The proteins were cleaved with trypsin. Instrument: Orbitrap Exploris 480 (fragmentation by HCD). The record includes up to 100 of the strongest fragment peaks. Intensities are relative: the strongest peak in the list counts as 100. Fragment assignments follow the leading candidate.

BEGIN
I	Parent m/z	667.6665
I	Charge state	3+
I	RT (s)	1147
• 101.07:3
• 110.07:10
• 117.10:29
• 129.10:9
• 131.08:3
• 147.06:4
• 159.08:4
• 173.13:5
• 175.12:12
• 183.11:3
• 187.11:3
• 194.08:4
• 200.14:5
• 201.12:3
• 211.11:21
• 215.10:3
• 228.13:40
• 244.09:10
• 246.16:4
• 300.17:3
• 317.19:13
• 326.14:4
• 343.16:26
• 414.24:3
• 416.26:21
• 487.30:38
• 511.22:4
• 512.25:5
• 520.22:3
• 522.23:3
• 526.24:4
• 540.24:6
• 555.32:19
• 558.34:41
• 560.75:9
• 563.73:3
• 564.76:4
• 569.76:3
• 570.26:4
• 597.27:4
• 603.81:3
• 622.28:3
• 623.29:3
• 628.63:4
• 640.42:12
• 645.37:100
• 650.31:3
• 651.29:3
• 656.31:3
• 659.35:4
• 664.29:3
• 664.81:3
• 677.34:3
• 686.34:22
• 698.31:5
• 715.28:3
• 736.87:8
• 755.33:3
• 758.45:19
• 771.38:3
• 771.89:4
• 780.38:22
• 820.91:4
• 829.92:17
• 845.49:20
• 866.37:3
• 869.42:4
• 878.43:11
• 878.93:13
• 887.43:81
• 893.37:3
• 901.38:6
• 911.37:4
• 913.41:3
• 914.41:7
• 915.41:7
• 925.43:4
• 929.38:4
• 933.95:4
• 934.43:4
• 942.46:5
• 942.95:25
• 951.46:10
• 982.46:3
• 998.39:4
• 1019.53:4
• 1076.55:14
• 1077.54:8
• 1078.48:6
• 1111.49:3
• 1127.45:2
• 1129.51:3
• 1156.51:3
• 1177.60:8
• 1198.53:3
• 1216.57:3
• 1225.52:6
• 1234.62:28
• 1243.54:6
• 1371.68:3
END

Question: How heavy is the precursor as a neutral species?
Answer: Neutral mass = 3 × (m/z − 1.00728) = 1999.978 Da.

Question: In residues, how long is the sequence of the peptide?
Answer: Peptide length = 20 residues.

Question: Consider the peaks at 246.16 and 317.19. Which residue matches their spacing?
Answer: The gap equals 71.03 and corresponds to alanine (A), which has a residue mass of 71.04.

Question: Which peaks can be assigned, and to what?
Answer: y1 +R 175.12; y2 +A 246.16; y3 +A 317.19; y4 +V 416.26; y5 +A 487.30; y6 +A 558.34; y7 +S 645.37; y8 +L 758.45; y9 +S 845.49; y10 +C(+71.04) 1019.53; y11 +G 1076.55; y12 +T 1177.60; y13 +G 1234.62; y14 +H 1371.68; y14++ 686.34; y15++ +T 736.87; y16++ +S 780.38; y17++ +V 829.92; y18++ +D 887.43; y19++ +Q 951.46; b2 +VQ 228.13; b3 +D 343.16; b9 925.43; b10 +G 982.46; b11 +C(+71.04) 1156.51; b12 +S 1243.54; b12++ 622.28; b18++ 878.43; y3-NH3 300.17; y9-H2O++ 414.24; y14-H2O++ 677.34; y16-H2O++ 771.38; y17-H2O++ 820.91; y19-H2O++ 942.46; y19-NH3++ 942.95; b2-NH3 211.11; b3-NH3 326.14; b12-H2O 1225.52; b18-H2O++ 869.42; a2 200.14; int(GT-CO) 131.08; int(GT) 159.08; int(SL-CO) 173.13; int(SL-H2O) 183.11; int(VS) 187.11; int(SL) 201.12; int(DV) 215.10; int(QD) 244.09; immonium Q 101.07; immonium H 110.07; y16-H2O++ M+1 771.89; b18++ M+1 878.93

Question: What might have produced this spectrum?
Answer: VQDVSTHGTGC(+71.04)SLSAAVAAR (very likely, 90%)

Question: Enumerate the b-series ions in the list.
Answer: b2, b3, b9, b10, b11, b12 and b18.

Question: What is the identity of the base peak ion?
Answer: The ion at m/z 645.37 is y7, corresponding to the last 7 residues (SAAVAAR), charge 1+.